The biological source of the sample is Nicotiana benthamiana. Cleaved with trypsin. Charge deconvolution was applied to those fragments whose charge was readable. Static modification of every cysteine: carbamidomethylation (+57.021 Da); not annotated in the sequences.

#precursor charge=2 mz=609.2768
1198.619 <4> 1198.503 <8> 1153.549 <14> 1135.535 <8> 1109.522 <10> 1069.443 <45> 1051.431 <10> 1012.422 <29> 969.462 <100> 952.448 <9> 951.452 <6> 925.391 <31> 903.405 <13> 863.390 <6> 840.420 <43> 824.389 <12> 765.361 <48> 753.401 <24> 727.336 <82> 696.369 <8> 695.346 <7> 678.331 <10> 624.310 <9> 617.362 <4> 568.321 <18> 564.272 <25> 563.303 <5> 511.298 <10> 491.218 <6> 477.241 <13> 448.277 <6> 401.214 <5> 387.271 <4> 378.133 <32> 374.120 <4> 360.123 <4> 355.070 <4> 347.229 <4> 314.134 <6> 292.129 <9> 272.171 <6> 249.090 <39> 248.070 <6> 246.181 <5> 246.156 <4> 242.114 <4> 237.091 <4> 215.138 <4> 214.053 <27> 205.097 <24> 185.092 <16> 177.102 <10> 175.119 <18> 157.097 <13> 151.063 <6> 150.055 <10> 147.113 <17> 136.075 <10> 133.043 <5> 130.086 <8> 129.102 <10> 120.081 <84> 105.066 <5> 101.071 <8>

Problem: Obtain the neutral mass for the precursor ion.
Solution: 1216.539 Da, found by subtracting 1.00728 from the m/z and multiplying the difference by 2.

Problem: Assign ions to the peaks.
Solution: {"y1": 175.119, "y4": 477.241, "y5": 564.272, "y6": 727.336, "y7": 840.420, "y8": 969.462, "b2": 249.090, "b3": 378.133, "b4": 491.218, "y8-18": 951.452, "b2-64": 185.092, "b3-64": 314.134, "b3-18": 360.123, "Y immonium": 136.075}

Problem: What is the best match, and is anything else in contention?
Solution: TM[+15.9949]EIYSNSTR (secure, 99%)

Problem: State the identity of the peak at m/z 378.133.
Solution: It is b3 at m/z 378.133: the first 3 residues (TME), charge 1+.

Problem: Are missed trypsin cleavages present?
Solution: There are none.

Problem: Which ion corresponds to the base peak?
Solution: Ion: y8. m/z: 969.462. Corresponds to the last 8 residues (EIYSNSTR), charge 1+.